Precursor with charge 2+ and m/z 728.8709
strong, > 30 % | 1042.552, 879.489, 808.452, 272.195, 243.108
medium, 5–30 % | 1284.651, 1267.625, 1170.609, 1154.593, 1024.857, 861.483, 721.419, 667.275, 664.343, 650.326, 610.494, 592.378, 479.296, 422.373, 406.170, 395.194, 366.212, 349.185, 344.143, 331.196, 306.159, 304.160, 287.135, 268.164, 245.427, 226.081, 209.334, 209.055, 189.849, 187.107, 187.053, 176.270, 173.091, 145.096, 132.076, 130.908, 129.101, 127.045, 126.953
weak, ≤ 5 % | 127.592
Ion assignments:
1042.552  y8
879.489  y7
808.452  y6
243.108  int(NQ)
349.185  y2-NH3
1170.609  y9
145.096  a2
366.212  y2
592.378  y4
173.091  b2
721.419  y5
406.170  int(NQY)
1284.651  y10
861.483  y7-H2O
287.135  b3
479.296  y3
1267.625  y10-NH3
Suggested sequence: TANQYASELIYR[Dimethyl]
Confidence: 90%
Calculated monoisotopic mass: 1455.7358 Da; Precursor error: -5.9 ppm; Explained intensity: 60%; Source protein: Porin (Fjoh_1779, A5FJ03); Position in protein: 382-393; Organism: Flavobacterium johnsoniae

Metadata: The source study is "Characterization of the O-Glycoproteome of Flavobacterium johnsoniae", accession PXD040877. The sample was taken from Flavobacterium johnsoniae UW101. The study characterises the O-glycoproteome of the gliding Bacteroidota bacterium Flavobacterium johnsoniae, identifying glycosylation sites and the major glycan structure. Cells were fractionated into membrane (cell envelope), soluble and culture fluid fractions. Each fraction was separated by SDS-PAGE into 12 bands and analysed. Experimental condition: strain: UW101; material: soluble fraction; extract: SDS-PAGE gel bands, trypsin digest. The digest was prepared with trypsin. Measurements were performed with Orbitrap Fusion Lumos as the instrument.